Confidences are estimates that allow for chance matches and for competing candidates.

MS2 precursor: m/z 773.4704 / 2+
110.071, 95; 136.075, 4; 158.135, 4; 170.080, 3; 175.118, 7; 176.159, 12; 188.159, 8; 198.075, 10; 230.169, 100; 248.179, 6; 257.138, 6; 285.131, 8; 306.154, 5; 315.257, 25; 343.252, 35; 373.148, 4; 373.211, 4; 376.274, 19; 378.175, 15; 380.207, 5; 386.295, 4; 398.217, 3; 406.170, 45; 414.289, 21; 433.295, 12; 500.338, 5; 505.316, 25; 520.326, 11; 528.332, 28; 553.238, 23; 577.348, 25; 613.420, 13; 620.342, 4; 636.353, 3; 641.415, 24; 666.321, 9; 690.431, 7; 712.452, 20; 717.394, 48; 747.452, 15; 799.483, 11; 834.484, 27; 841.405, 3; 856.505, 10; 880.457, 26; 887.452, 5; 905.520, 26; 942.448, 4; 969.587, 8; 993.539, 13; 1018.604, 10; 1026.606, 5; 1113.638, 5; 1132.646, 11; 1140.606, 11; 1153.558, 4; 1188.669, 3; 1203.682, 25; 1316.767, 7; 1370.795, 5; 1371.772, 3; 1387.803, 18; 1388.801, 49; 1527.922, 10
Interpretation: (tmt)-IANLASGLGSGK(tmt) 0.99
Formula: C62[13C]8H122N16[15N]2O20 | Calculated monoisotopic mass: 1544.9292 Da | Mass error: -1.9 ppm | Share of listed intensity explained: 49% | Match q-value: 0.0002 | Organism: Nematostella vectensis | Precursor neutral mass: 1544.926 Da
Peak labels: tag ion at 230.169; b1 at 343.252; b3 at 528.332; y7 at 834.484; y8 at 905.520; a1 at 315.257; y11 at 1203.682; y4 at 577.348; b4 at 641.415; b2 at 414.289; b5 at 712.452; y1 at 376.274; y6 at 747.452; a4 at 613.420; y2 at 433.295; y10 at 1132.646; b6 at 799.483; y3 at 520.326; b7 at 856.505; y9 at 1018.604; b8 at 969.587; y5 at 690.431; a3 at 500.338; b10 at 1113.638; b9 at 1026.606; a2 at 386.295

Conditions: Origin (species): Nematostella vectensis. Sample conditions: material: decellularized mesoglea (extracellular matrix). Cleavage enzyme: trypsin. Run on Q Exactive.